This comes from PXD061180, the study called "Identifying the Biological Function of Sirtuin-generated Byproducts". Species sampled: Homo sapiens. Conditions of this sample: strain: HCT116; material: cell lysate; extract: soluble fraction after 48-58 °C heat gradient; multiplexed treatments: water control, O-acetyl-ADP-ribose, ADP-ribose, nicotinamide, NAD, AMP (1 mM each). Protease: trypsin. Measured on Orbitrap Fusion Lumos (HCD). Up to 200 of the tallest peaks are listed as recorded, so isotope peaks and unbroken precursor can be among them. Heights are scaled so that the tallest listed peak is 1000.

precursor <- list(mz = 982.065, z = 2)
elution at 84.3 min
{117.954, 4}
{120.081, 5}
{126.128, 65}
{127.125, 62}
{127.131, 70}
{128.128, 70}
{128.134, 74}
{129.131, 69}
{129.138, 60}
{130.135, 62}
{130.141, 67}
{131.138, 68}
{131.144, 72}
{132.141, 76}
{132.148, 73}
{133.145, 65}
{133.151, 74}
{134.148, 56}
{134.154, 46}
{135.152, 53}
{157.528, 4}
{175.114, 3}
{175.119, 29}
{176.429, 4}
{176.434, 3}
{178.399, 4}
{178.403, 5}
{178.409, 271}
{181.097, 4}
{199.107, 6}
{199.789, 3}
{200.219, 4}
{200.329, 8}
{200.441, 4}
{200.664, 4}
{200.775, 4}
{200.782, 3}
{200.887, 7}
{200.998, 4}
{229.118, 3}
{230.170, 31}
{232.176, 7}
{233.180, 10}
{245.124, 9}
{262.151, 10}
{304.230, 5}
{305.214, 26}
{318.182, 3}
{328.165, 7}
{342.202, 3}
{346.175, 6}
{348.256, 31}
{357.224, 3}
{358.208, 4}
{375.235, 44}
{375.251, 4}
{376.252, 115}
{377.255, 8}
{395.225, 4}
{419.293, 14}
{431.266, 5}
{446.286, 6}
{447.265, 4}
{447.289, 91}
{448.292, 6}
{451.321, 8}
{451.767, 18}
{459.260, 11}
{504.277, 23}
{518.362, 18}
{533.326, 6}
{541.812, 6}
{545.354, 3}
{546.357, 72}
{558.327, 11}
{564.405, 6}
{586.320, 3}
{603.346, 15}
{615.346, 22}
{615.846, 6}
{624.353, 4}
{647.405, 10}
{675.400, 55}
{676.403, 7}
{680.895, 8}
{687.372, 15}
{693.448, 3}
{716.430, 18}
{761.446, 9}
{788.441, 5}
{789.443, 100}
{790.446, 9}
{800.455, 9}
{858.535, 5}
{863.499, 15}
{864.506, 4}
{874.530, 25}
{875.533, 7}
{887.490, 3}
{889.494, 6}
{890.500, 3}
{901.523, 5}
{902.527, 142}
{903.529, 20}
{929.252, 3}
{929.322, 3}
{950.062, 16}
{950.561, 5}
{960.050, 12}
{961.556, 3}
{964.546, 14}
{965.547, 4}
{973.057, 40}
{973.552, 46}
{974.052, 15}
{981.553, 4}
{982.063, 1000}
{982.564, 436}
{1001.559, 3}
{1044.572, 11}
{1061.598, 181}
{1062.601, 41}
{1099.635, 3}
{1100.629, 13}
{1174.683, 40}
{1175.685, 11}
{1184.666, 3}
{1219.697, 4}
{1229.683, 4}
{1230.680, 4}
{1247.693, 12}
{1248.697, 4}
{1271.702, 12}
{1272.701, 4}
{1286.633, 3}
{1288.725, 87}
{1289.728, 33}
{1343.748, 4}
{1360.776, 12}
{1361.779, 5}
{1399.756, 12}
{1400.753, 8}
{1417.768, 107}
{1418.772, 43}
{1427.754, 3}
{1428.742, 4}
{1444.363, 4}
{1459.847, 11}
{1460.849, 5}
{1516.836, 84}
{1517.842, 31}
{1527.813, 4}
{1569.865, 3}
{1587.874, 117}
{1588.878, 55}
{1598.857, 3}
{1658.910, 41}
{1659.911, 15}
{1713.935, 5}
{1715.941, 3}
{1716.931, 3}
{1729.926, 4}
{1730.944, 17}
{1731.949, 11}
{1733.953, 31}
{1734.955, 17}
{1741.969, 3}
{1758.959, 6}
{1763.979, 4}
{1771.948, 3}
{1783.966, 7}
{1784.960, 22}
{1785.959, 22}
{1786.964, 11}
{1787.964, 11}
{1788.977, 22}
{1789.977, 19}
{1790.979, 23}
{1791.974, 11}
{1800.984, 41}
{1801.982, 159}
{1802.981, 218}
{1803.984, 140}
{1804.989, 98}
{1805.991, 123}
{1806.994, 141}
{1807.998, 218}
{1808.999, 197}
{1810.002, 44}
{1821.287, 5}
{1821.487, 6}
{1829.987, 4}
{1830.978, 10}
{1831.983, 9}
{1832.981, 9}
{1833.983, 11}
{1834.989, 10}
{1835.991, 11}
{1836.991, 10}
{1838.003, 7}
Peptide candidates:
  [TMTpro]-AAVENLPTFLVELSR, very high, 99%
PTMs: a TMTpro tag on the N-terminus
Explained intensity: 66%
Cleavages seen: 14 of 14
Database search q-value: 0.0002
Explained peaks: 120.081 -> immonium F, 126.128 -> reporter ion, 127.125 -> reporter ion, 127.131 -> reporter ion, 128.128 -> reporter ion, 128.134 -> reporter ion, 129.131 -> reporter ion, 129.138 -> reporter ion, 130.135 -> reporter ion, 130.141 -> reporter ion, 131.138 -> reporter ion, 131.144 -> reporter ion, 132.141 -> reporter ion, 132.148 -> reporter ion, 133.145 -> reporter ion, 133.151 -> reporter ion, 134.148 -> reporter ion, 134.154 -> reporter ion, 135.152 -> reporter ion, 175.119 -> y1, 181.097 -> PT-H2O internal, 199.107 -> PT internal, 229.118 -> VE internal, 245.124 -> y2-NH3, 262.151 -> y2, 305.214 -> intact tag, 328.165 -> PTF-H2O internal, 342.202 -> LVE internal, 346.175 -> PTF internal, 348.256 -> a1, 357.224 -> y3-H2O, 358.208 -> y3-NH3, 375.235 -> y3, 376.252 -> b1, 377.255 -> b1 M+1, 419.293 -> a2, 447.289 -> b2, 448.292 -> b2 M+1, 459.260 -> LPTF internal, 504.277 -> y4, 518.362 -> a3, 546.357 -> b3, 558.327 -> PTFLV internal, 586.320 -> y5-NH3, 603.346 -> y5, 647.405 -> a4, 675.400 -> b4, 676.403 -> b4 M+1, 687.372 -> PTFLVE internal, 716.430 -> y6, 761.446 -> a5, 789.443 -> b5, 790.446 -> b5 M+1, 863.499 -> y7, 864.506 -> y7 M+1, 874.530 -> a6, 875.533 -> a6 M+1, 902.527 -> b6, 903.529 -> b6 M+1, 964.546 -> y8, 965.547 -> y8 M+1, 973.057 -> p-H2O++, 973.552 -> p-H2O++ M+1, 974.052 -> p-H2O++ M+2, 982.063 -> p++, 982.564 -> p++ M+1, 1044.572 -> y9-NH3, 1061.598 -> y9, 1062.601 -> y9 M+1, 1100.629 -> b8, 1174.683 -> y10, 1175.685 -> y10 M+1, 1219.697 -> a9, 1229.683 -> b9-H2O, 1230.680 -> b9-H2O M+1, 1247.693 -> b9, 1248.697 -> b9 M+1, 1271.702 -> y11-NH3, 1272.701 -> y11-NH3 M+1, 1288.725 -> y11, 1289.728 -> y11 M+1, 1343.748 -> b10-NH3, 1360.776 -> b10, 1361.779 -> b10 M+1, 1399.756 -> y12-H2O, 1400.753 -> y12-H2O M+1, 1417.768 -> y12, 1418.772 -> y12 M+1, 1459.847 -> b11, 1460.849 -> b11 M+1, 1516.836 -> y13, 1517.842 -> y13 M+1, 1569.865 -> y14-H2O, 1587.874 -> y14, 1588.878 -> y14 M+1